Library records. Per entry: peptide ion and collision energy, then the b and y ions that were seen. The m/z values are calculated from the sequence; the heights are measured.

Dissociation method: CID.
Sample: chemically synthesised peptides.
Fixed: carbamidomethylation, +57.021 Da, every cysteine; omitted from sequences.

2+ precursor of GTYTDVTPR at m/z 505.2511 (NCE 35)
159.08 <4> [b2]; 175.12 <3> [y1]; 272.17 <54> [y2]; 294.16 <1> [y5++];
322.14 <5> [b3]; 344.68 <1> [y6++]; 373.22 <84> [y3]; 423.19 <29> [b4];
426.22 <100> [y7++]; 472.29 <43> [y4]; 476.74 <1> [y8++]; 538.21 <24> [b5];
587.31 <44> [y5]; 637.28 <52> [b6]; 688.36 <52> [y6]; 738.33 <36> [b7];
835.38 <1> [b8]; 851.43 <25> [y7]

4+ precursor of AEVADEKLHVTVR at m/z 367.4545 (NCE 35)
137.60 <1> [y2++]; 175.12 <1> [y1]; 188.12 <1> [y3++]; 201.09 <10> [b2];
204.46 <1> [y5+++]; 237.66 <1> [y4++]; 242.15 <1> [y6+++]; 274.19 <1> [y2];
284.85 <1> [y7+++]; 300.16 <1> [b3]; 306.18 <1> [y5++]; 327.87 <29> [y8+++];
331.84 <1> [b9+++]; 371.19 <1> [b4]; 372.18 <1> [b7++]; 375.24 <2> [y3];
398.54 <1> [b11+++]; 422.91 <100> [y11+++]; 426.77 <1> [y7++]; 428.72 <1> [b8++];
431.57 <1> [b12+++]; 465.92 <10> [y12+++]; 474.30 <1> [y4]; 486.22 <5> [b5];
491.30 <1> [y8++]; 497.25 <1> [b9++]; 548.81 <6> [y9++]; 584.33 <5> [y10++];
597.31 <1> [b11++]; 611.36 <1> [y5]; 615.26 <1> [b6]; 633.86 <1> [y11++];
724.45 <1> [y6]; 743.36 <1> [b7]; 852.54 <1> [y7]; 856.44 <1> [b8]

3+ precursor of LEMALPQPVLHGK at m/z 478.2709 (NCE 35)
147.11 <1> [y1]; 171.10 <1> [y3++]; 204.13 <1> [y2]; 243.13 <17> [b2];
277.18 <1> [y5++]; 325.70 <8> [y6++]; 341.19 <1> [y3]; 374.17 <1> [b3];
438.26 <16> [y8++]; 445.21 <2> [b4]; 454.28 <2> [y4]; 494.80 <5> [y9++];
530.32 <12> [y10++]; 553.35 <1> [y5]; 558.30 <10> [b5]; 595.84 <100> [y11++];
615.34 <1> [b11++]; 650.40 <20> [y6]; 655.35 <1> [b6]; 660.36 <8> [y12++];
778.46 <1> [y7]; 783.41 <2> [b7]; 875.51 <2> [y8]; 979.53 <1> [b9];
988.59 <1> [y9]

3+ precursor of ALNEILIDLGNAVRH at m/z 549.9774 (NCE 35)
156.08 <1> [y1]; 185.13 <5> [b2]; 206.13 <1> [y3++]; 299.17 <1> [b3];
312.18 <1> [y2]; 327.18 <1> [y6++]; 383.72 <2> [y7++]; 411.25 <2> [y3];
428.21 <3> [b4]; 441.23 <2> [y8++]; 497.78 <5> [y9++]; 541.30 <2> [b5];
554.32 <2> [y10++]; 596.33 <1> [y5]; 610.86 <12> [y11++]; 653.35 <2> [y6];
654.38 <2> [b6]; 675.38 <21> [y12++]; 732.40 <100> [y13++]; 746.93 <1> [b14++];
766.43 <1> [y7]; 767.47 <1> [b7]; 788.94 <3> [y14++]; 881.46 <1> [y8];
882.49 <1> [b8]; 994.54 <1> [y9]; 995.58 <1> [b9]; 1052.60 <1> [b10];
1107.63 <1> [y10]; 1166.64 <1> [b11]; 1220.71 <1> [y11]; 1237.68 <1> [b12];
1336.75 <1> [b13]